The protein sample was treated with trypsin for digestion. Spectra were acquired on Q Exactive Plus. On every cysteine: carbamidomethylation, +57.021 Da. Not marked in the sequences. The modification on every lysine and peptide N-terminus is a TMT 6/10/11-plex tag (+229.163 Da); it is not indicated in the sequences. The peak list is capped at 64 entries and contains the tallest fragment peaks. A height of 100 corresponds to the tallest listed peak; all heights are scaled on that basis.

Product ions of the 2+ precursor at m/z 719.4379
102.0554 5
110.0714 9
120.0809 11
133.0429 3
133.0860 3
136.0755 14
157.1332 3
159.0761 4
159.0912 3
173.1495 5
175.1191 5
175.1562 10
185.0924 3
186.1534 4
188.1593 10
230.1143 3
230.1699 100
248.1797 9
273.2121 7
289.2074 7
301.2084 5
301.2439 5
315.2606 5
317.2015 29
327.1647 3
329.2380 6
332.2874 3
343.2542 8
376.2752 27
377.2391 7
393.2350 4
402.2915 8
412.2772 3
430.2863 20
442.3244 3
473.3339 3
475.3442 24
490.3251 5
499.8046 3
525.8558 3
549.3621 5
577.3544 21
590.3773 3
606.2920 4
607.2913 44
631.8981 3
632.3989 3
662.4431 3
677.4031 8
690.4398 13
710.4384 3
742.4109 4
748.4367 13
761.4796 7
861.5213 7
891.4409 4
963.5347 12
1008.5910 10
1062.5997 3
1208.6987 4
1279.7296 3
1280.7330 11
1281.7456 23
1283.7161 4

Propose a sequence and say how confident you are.
SIFLASDVK, confident, 99%

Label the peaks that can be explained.
120.08 imm. F | 230.17 intact tag | 289.21 a1 | 317.20 b1 | 376.28 y1 | 402.29 a2 | 412.28 b2-H2O | 430.29 b2 | 475.34 y2 | 549.36 a3 | 577.35 b3 | 590.38 y3 | 662.44 a4 | 677.40 y4 | 690.44 b4 | 710.44 parent-H2O 2+ | 748.44 y5 | 761.48 b5 | 861.52 y6 | 963.53 b7 | 1008.59 y7 | 1062.60 b8

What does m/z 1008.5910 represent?
Ion y7 is the peak at m/z 1008.5910: the last 7 residues (FLASDVK), charge 1+.

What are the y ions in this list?
y1, y2, y3, y4, y5, y6 and y7.

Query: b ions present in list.
b1, b2, b3, b4, b5, b7 and b8.

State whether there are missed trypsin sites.
None present.